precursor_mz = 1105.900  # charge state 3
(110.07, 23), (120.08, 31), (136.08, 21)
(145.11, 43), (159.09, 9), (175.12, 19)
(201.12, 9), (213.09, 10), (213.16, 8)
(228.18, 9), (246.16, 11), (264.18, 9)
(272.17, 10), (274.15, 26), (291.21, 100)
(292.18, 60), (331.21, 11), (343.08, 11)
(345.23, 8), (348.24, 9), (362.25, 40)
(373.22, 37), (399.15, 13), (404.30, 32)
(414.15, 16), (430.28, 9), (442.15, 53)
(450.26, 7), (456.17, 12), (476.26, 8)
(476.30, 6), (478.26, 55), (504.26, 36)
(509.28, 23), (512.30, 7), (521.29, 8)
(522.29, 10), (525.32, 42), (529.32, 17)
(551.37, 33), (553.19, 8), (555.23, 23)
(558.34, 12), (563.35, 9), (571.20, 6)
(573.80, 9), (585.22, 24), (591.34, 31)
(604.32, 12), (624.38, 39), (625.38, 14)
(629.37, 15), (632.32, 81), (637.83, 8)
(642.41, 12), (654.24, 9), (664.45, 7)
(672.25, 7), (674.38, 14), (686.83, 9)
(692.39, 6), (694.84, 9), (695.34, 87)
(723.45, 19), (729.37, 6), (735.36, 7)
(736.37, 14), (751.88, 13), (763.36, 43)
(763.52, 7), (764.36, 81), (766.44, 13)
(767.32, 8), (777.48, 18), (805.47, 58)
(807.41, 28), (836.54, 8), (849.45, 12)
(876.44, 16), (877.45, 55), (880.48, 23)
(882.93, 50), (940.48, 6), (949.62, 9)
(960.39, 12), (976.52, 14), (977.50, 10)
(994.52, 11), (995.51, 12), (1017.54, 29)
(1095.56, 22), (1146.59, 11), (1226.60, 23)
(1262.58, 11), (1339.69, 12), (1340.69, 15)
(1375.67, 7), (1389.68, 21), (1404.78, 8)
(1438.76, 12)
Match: [iTRAQ4plex]-LRDLYPDEQDLFDIVLMTNNHAQVGVR - very high, 98%
Mods: an iTRAQ 4-plex tag on the N-terminus
Calculated monoisotopic mass: 3314.6839 Da
Explained intensity: 35%
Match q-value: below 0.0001
Protein match: Cytosolic 5'-nucleotidase 1B (Nt5c1b, Q91YE9)
Species: Mus musculus
Labelled peaks:
110.07	immonium H
120.08	immonium F
136.08	immonium Y
145.11	intact tag
175.12	y1
331.21	y3
430.28	y4
509.28	b7^2
512.30	b3-17
529.32	b3
558.34	y5
573.80	b8^2
585.22	int PDEQD
625.38	b4-17
629.37	y6
637.83	b9^2
642.41	b4
686.83	b10-17^2
695.34	b10^2
751.88	b11^2
766.44	y7
777.48	a5
805.47	b5
880.48	y8
882.93	b13^2
994.52	y9
1017.54	b7
1095.56	y10
1146.59	b8
1226.60	y11
1339.69	y12
1340.69	y12 M+1
1389.68	b10
1438.76	y13

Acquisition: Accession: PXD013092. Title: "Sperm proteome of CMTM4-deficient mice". The analysed material came from Mus musculus. Protease for the digest: trypsin. Instrument = Q Exactive.